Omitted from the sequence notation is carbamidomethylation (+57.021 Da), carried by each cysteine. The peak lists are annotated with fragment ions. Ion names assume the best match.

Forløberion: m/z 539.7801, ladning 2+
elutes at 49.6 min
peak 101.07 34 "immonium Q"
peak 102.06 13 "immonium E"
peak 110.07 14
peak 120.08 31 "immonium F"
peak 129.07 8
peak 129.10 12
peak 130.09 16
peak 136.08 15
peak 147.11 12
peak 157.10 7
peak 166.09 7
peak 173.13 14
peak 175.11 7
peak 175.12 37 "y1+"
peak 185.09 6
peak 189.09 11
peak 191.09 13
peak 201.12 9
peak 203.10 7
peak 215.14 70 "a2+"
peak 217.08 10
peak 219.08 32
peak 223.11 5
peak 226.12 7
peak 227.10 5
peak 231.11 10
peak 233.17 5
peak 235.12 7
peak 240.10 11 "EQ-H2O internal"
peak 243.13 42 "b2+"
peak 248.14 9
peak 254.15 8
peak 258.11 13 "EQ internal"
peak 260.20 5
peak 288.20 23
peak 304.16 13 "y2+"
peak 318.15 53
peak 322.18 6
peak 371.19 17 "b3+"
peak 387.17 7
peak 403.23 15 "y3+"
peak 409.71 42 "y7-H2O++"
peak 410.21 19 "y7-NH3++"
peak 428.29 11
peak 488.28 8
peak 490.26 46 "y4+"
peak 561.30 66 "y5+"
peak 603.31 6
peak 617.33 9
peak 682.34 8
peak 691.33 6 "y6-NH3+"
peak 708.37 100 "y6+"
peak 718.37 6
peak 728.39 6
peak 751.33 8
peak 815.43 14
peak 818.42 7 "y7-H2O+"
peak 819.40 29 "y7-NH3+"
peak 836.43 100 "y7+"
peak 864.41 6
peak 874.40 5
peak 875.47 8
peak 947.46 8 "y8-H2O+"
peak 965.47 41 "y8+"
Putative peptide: IEQFASVER (confidence 99%)
Modified residues: none | Precursor mass error: +0.2 ppm | Share of listed intensity explained: 63% | Backbone bonds with an ion: 8 of 8 | Protein match: FHF complex subunit HOOK-interacting protein 1A (FHIP1A, Q05DH4) | Residues: 919-927 | Neutral mass: 1077.546 Da

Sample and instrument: The material is from Homo sapiens. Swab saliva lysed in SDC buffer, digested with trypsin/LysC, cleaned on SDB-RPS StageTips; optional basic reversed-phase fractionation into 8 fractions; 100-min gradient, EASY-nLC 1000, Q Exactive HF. Sample details: material: saliva; clinical group: healthy; fraction: 6. The digestion used trypsin. Fragmentation was carried out by HCD.